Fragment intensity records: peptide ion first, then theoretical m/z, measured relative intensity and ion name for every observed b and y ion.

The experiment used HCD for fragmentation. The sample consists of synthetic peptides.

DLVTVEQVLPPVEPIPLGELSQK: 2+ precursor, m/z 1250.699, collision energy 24
147.113,4 [y1]
229.118,7 [b2]
275.171,9 [y2]
328.187,15 [b3]
362.203,27 [y3]
429.234,32 [b4]
475.287,16 [y4]
528.303,50 [b5]
604.330,5 [y5]
657.345,55 [b6]
661.352,26 [y6]
752.424,60 [y14++]
774.436,3 [y7]
785.404,131 [b7]
808.967,6 [y15++]
871.488,129 [y8]
884.472,421 [b8]
922.530,5 [y17++]
987.051,3 [y18++]
997.556,284 [b9]
1081.625,60 [y10]
1094.609,11 [b10]
1210.668,54 [y11]
1290.730,8 [b12]
1309.736,4 [y12]
1406.789,43 [y13]
1419.773,8 [b13]
1503.842,1000 [y14]
1616.926,122 [y15]
1629.910,4 [b15]
1715.994,18 [y16]
1844.053,5 [y17]
1973.095,8 [y18]

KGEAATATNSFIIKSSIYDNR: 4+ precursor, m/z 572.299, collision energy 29
175.119,1000 [y1]
284.130,195 [y4++]
289.162,722 [y2]
404.189,407 [y3]
457.241,441 [b5]
466.228,240 [b10++]
491.751,417 [y8++]
548.293,637 [y9++]
553.290,179 [y14+++]
558.288,659 [b6]
567.252,800 [y4]
604.835,861 [y10++]
629.325,667 [b7]
678.370,776 [y11++]
680.336,180 [y5]
721.886,689 [y12++]
767.368,289 [y6]
778.907,604 [y13++]
829.431,237 [y14++]
854.400,597 [y7]
982.495,326 [y8]
1095.579,159 [y9]

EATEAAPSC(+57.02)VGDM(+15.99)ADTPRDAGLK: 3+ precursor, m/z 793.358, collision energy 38
147.113,335 [y1]
201.087,840 [b2]
302.135,1000 [b3]
317.218,170 [y3]
388.255,389 [y4]
502.214,184 [b5]
756.436,635 [y7]
857.484,900 [y8]
903.411,412 [y17++]
972.511,245 [y9]
1043.548,274 [y10]
1190.583,184 [y11]
1362.632,378 [y13]

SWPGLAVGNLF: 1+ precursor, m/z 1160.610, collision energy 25
274.119,33 [b2]
279.170,12 [y2]
450.235,15 [y4]
541.277,47 [b5]
549.303,71 [y5]
612.314,107 [b6]
620.340,73 [y6]
711.382,125 [b7]
733.424,26 [y7]
768.404,46 [b8]
882.447,71 [b9]
887.499,1000 [y9]
995.531,261 [b10]

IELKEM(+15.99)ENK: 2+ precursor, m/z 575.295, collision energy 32
147.113,156 [y1]
243.134,1000 [b2]
261.156,273 [y2]
356.218,86 [b3]
390.198,43 [y3]
397.689,111 [y6++]
445.220,28 [b7++]
454.231,615 [y7++]
484.313,23 [b4]
502.242,7 [b8++]
518.753,273 [y8++]
537.234,126 [y4]
613.356,61 [b5]
666.276,363 [y5]
760.391,36 [b6]
794.371,360 [y6]
889.434,100 [b7]
907.455,553 [y7]
1003.477,36 [b8]
1036.498,142 [y8]

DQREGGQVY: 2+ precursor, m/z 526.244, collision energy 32
182.081,646 [y1]
244.093,38 [b2]
265.122,8 [b4++]
281.150,154 [y2]
322.143,34 [b6++]
386.173,44 [b7++]
400.194,63 [b3]
466.230,8 [y4]
529.237,39 [b4]
586.258,33 [b5]
643.279,135 [b6]
771.338,1000 [b7]
808.395,47 [y7]
870.406,221 [b8]

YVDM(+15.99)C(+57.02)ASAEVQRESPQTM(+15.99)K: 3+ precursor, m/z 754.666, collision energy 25
147.113,18 [y1]
263.139,160 [b2]
378.166,36 [b3]
525.201,48 [b4]
610.309,40 [y10++]
620.307,33 [y5]
710.348,54 [y12++]
753.865,359 [y13++]
789.383,217 [y14++]
869.398,356 [y15++]
942.916,163 [y16++]
1000.430,1000 [y17++]
1049.964,62 [y18++]
1058.443,122 [b18++]

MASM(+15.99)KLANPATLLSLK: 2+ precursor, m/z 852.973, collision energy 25
147.113,116 [y1]
260.197,83 [y2]
347.229,499 [y3]
437.152,112 [b4]
460.313,159 [y4]
565.247,260 [b5]
623.320,148 [b12++]
634.900,101 [y12++]
678.331,679 [b6]
679.862,109 [b13++]
708.418,348 [y13++]
723.378,131 [b14++]
749.368,513 [b7]
751.934,938 [y14++]
842.535,894 [y8]
863.411,515 [b8]
956.578,631 [y9]
1027.615,1000 [y10]
1140.699,871 [y11]
1268.794,136 [y12]

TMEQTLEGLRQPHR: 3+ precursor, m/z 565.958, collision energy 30
175.119,93 [y1]
233.095,157 [b2]
347.199,5 [y5++]
362.138,29 [b3]
403.741,4 [y6++]
409.231,23 [y3]
432.252,85 [y7++]
490.197,5 [b4]
496.773,68 [y8++]
537.289,14 [y4]
553.315,103 [y9++]
591.244,6 [b5]
603.839,226 [y10++]
667.868,310 [y11++]
693.390,14 [y5]
704.328,10 [b6]
732.389,1000 [y12++]
797.910,86 [y13++]

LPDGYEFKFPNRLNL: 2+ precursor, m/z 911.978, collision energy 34
132.102,6 [y1]
211.144,65 [b2]
246.145,16 [y2]
326.171,66 [b3]
383.193,112 [b4]
501.298,15 [y8++]
515.330,39 [y4]
546.256,59 [b5]
574.832,25 [y9++]
629.373,43 [y5]
639.354,18 [y10++]
675.298,113 [b6]
720.885,14 [y11++]
726.426,1000 [y6]
732.867,37 [b12++]
749.396,119 [y12++]
789.409,21 [b13++]
806.910,56 [y13++]
822.367,40 [b7]
846.431,69 [b14++]
855.436,352 [y14++]
873.494,703 [y7]
950.462,60 [b8]
1001.589,393 [y8]
1097.530,50 [b9]
1148.657,440 [y9]
1277.700,299 [y10]
1440.763,69 [y11]
1497.785,144 [y12]
1612.812,191 [y13]
1709.865,37 [y14]

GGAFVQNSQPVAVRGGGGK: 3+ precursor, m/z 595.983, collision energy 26
115.050,12 [b2]
147.113,9 [y1]
186.087,161 [b3]
204.134,4 [y2]
261.156,3 [y3]
266.154,5 [y6++]
315.688,6 [y7++]
318.177,15 [y4]
333.156,288 [b4]
351.206,31 [y8++]
375.199,40 [y5]
400.741,5 [y9++]
432.224,174 [b5]
449.267,250 [y10++]
513.296,43 [y11++]
531.300,26 [y6]
556.812,198 [y12++]
560.283,36 [b6]
613.834,512 [y13++]
630.368,23 [y7]
674.326,13 [b7]
677.863,1000 [y14++]
701.405,57 [y8]
727.397,686 [y15++]
761.358,6 [b8]
791.908,3 [b17++]
800.474,11 [y9]
800.931,135 [y16++]
836.450,18 [y17++]
889.416,6 [b9]
897.526,216 [y10]
1025.585,17 [y11]
1112.617,16 [y12]
1226.660,14 [y13]

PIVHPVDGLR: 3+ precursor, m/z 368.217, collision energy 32
175.119,592 [y1]
211.144,282 [b2]
224.139,81 [b4++]
288.203,62 [y2]
310.213,82 [b3]
328.690,400 [y6++]
345.224,619 [y3]
397.219,294 [y7++]
447.271,208 [b4]
460.251,650 [y4]
503.296,89 [y9++]
559.320,438 [y5]
656.373,1000 [y6]
793.432,89 [y7]

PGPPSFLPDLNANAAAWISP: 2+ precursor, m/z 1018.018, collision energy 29
116.071,84 [y1]
155.081,21 [b2]
203.103,153 [y2]
436.219,36 [b5]
583.287,75 [b6]
696.372,1000 [b7]
908.451,32 [b9]
1021.535,52 [b10]
1206.615,28 [b12]
1462.733,21 [b15]
1533.770,166 [b16]

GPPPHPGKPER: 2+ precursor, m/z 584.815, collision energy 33
155.081,737 [b2]
175.119,130 [y1]
252.134,241 [b3]
401.214,135 [y3]
410.725,127 [y7++]
459.251,158 [y8++]
486.246,230 [b5]
507.778,714 [y9++]
556.304,162 [y10++]
640.320,121 [b7]
683.383,558 [y6]
820.442,111 [y7]
917.495,831 [y8]
1014.548,1000 [y9]